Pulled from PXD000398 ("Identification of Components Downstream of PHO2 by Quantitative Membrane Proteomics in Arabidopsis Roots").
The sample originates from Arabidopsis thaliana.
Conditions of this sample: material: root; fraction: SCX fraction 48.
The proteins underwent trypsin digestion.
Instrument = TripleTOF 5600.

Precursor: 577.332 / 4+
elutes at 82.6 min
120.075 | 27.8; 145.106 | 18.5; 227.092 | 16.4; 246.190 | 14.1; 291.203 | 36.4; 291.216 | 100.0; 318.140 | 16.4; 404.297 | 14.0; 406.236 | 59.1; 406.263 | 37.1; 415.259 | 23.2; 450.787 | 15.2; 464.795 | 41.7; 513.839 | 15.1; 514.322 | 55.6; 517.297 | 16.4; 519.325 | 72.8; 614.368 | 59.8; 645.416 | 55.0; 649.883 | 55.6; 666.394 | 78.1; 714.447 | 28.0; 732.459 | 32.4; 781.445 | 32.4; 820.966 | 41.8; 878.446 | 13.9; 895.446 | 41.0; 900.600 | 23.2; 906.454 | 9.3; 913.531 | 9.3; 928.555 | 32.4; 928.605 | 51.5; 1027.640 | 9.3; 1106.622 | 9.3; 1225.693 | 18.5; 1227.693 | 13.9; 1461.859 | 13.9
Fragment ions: 291.216 (y1) | 666.394 (y4) | 519.325 (y3) | 614.368 (b9 2+) | 406.236 (y2) | 514.322 (b7 2+) | 649.883 (b10 2+) | 645.416 (b3) | 820.966 (b13 2+) | 464.795 (b6 2+) | 895.446 (y6) | 732.459 (b4) | 928.555 (b6) | 714.447 (b4-H2O) | 415.259 (b5 2+) | 878.446 (y6-NH3) | 1027.640 (b7)
ID: (+144.10)-K(+144.10)IDSPVVEAAINDFIDK(+144.10)
Estimated confidence: high, 99%
Formula: C96[13C]9H172N23[15N]3O31 | Bonds covered: 12 of 16 | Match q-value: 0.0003 | Precursor neutral mass: 2305.299 Da